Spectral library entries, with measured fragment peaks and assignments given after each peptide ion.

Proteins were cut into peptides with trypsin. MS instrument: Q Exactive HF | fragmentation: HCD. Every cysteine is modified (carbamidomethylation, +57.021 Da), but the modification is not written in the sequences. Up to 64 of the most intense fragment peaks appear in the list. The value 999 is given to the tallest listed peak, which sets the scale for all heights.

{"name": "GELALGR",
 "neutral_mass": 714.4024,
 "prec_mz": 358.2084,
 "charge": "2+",
 "productMz": [110.072, 112.087, 115.087, 120.081, 124.040, 129.103, 130.087, 136.076, 141.067, 143.119, 147.114, 157.134, 158.093, 159.077, 159.094, 170.045, 172.108, 173.129, 175.119, 183.114, 183.150, 185.128, 185.164, 187.072, 187.145, 197.129, 200.141, 201.123, 204.136, 213.162, 215.116, 215.141, 227.493, 228.136, 232.140, 242.153, 244.095, 246.184, 258.147, 260.197, 261.156, 272.165, 276.165, 287.007, 288.009, 296.845, 300.157, 324.987, 328.199, 341.019, 342.018, 344.975, 345.225, 375.238, 399.235, 416.262, 428.230, 474.297, 487.304, 488.313, 529.346, 585.332, 602.360, 616.368],
 "i": [37, 29, 29, 102, 48, 172, 86, 45, 307, 98, 203, 185, 98, 635, 30, 32, 50, 77, 439, 31, 37, 156, 91, 476, 42, 71, 40, 60, 47, 48, 127, 53, 39, 44, 216, 30, 47, 37, 37, 82, 30, 28, 27, 43, 75, 27, 85, 53, 82, 590, 36, 58, 498, 35, 45, 999, 27, 34, 32, 49, 861, 64, 88, 28],
 "ann": ["", "imm. R-NH3", "", "", "", "", "", "", "", "", "", "int LA-CO", "y1-NH3", "a2", "", "", "", "", "y1", "", "", "int LA", "", "b2", "", "", "", "", "", "", "y2-NH3", "", "", "", "y2", "", "", "", "", "", "", "", "", "", "", "", "b3", "", "y3-NH3", "", "", "", "y3", "", "y4-NH3", "y4", "", "", "", "", "y5", "", "", ""]}
Match confidence: fairly confident, 90%